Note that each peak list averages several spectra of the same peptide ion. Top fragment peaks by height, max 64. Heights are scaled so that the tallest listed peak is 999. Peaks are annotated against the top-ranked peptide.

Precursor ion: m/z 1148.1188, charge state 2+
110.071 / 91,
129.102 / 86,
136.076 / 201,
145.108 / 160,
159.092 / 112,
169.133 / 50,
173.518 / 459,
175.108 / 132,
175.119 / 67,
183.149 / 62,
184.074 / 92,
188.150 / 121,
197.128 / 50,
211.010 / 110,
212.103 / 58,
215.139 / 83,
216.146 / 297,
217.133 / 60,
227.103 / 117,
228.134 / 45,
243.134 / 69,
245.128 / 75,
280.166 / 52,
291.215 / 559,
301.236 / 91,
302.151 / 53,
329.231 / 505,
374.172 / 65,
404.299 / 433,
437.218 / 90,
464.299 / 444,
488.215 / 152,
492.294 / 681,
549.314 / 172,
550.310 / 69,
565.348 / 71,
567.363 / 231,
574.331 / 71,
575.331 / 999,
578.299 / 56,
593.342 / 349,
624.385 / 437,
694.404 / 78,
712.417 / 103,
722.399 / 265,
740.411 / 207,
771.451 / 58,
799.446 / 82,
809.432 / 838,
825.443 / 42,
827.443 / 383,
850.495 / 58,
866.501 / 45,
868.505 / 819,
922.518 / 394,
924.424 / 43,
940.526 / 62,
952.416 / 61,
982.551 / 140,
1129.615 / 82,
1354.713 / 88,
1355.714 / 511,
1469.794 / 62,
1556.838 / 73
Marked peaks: 291.215 y1 +K(+144.10), 404.299 y2 +L, 567.363 y3 +Y, 624.385 y4 +G, 771.451 y5 +F, 868.505 y6 +P, 982.551 y7 +N, 1129.615 y8 +F, 1355.714 y10 +PE, 216.146 b1 +(+144.10)-A, 329.231 b2 +L, 492.294 b3 +Y, 593.342 b4 +T, 740.411 b5 +F, 827.443 b6 +S, 940.526 b7 +L, 575.331 b4-H2O, 722.399 b5-H2O, 809.432 b6-H2O, 922.518 b7-H2O, 188.150 a1, 301.236 a2, 464.299 a3, 565.348 a4, 712.417 a5, 799.446 a6, 212.103 NP internal, 217.133 PF-CO internal, 227.103 PE internal, 245.128 PF internal, 302.151 PFG internal, 374.172 PEF internal, 488.215 PEFN internal, 578.299 PFGYL internal, 136.076 immonium Y, 145.108 cleaved tag
Peptide call: (+144.10)-ALYTFSLPEFNPFGYLK(+144.10) (99%)
Formula: C108[13C]6H163N21[15N]2O27; Intensity explained: 80%; Bonds covered: 15 of 16; Order not shown by the fragments: P8-E9

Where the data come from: Taxon: Plasmodium falciparum. Fragmentation = HCD.